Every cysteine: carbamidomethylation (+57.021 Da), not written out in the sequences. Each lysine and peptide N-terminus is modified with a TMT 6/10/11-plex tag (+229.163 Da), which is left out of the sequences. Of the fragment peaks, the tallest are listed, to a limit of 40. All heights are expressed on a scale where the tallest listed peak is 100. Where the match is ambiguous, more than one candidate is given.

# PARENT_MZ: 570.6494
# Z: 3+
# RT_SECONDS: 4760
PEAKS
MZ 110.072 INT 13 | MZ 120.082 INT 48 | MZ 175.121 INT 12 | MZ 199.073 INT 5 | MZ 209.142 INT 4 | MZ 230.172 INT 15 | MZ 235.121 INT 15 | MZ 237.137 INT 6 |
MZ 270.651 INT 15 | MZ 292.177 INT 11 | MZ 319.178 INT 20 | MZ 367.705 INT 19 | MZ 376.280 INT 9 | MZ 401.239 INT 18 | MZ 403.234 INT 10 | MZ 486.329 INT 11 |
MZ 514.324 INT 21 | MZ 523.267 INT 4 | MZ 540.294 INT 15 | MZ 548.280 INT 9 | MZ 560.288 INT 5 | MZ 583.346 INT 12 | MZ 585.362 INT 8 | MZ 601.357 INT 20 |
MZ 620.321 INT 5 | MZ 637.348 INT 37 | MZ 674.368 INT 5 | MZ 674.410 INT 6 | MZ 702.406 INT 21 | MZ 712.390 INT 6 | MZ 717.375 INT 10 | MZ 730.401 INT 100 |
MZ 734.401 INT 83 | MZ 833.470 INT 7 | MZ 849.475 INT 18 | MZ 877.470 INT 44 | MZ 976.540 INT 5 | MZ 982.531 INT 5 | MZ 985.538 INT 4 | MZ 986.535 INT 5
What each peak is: y1 175.121; y3 403.234; y4 540.294; y4++ 270.651; y5 637.348; y5++ 319.178; y6 734.401; y6++ 367.705; y7 833.470; b2 401.239; b3 514.324; b4 601.357; b5 730.401; b6 877.470; b7 976.540; y4-NH3 523.267; y5-NH3 620.321; y6-NH3 717.375; b4-H2O 583.346; b5-H2O 712.390; a3 486.329; a5 702.406; a6 849.475; HV-CO internal 209.142; PH internal 235.121; HV internal 237.137; PPHVE internal 560.288; H immonium 110.072; F immonium 120.082; cleaved tag 230.172
Candidate peptides: {"GNISEFVPPHVER": "very strong, 99%"}
Mods: only the fixed ones
Precursor error: +9.6 ppm
Cleavages seen: 10 of 12
Protein: Phosphopantetheine adenylyltransferase (coaD, B8FTK5)
Measured neutral mass: 1708.926 Da
Order taken from the database: G1-N2, V11-E12

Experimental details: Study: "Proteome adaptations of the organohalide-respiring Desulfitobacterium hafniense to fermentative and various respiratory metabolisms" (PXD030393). This one is from Desulfitobacterium hafniense DCB-2. Recorded for this sample: strain: DCB-2; material: cells; extract: OFF-Gel peptide fraction; fraction: 05. Digestion protease: trypsin. The mass spectrometer used was Orbitrap Fusion Lumos, with HCD as the fragmentation method.